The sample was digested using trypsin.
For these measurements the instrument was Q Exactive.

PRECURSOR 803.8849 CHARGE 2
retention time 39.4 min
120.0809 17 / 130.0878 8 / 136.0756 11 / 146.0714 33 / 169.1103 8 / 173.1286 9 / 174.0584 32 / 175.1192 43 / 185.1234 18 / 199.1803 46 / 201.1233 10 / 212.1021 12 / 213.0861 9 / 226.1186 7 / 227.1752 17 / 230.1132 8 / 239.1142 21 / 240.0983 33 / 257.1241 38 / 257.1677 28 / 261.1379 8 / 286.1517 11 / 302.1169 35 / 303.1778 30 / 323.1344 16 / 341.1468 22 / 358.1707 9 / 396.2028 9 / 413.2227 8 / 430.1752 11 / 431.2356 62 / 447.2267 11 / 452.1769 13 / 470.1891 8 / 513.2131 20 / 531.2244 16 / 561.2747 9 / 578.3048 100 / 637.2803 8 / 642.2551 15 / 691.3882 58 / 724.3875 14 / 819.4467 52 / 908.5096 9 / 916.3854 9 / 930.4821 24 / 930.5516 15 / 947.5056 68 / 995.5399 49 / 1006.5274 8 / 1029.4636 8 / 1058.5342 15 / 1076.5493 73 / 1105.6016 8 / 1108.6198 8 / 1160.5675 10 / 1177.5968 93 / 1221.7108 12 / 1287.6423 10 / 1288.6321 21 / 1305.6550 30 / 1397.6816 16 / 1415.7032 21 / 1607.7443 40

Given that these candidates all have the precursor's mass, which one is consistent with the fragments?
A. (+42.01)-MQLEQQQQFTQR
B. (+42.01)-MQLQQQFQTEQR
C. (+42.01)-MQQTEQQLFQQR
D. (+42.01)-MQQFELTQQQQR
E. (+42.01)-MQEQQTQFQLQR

Best fit: C
Tally of matched b and y ions: 5 for A, 5 for B, 16 for C, 8 for D and 8 for E.

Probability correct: 0.99
Peak identities:
* 120.0809 = immonium F
* 174.0584 = b1
* 175.1192 = y1
* 212.1021 = int QT-H2O
* 230.1132 = int QT
* 257.1241 = int QQ
* 286.1517 = y2-NH3
* 302.1169 = b2
* 303.1778 = y2
* 358.1707 = int QQT
* 413.2227 = y3-H2O
* 430.1752 = b3
* 431.2356 = y3
* 513.2131 = b4-H2O
* 531.2244 = b4
* 561.2747 = y4-NH3
* 578.3048 = y4
* 642.2551 = b5-H2O
* 691.3882 = y5
* 819.4467 = y6
* 916.3854 = b7
* 930.4821 = y7-NH3
* 947.5056 = y7
* 1029.4636 = b8
* 1058.5342 = y8-H2O
* 1076.5493 = y8
* 1160.5675 = y9-NH3
* 1177.5968 = y9
* 1287.6423 = y10-H2O
* 1288.6321 = y10-NH3
* 1305.6550 = y10
* 1415.7032 = y11-H2O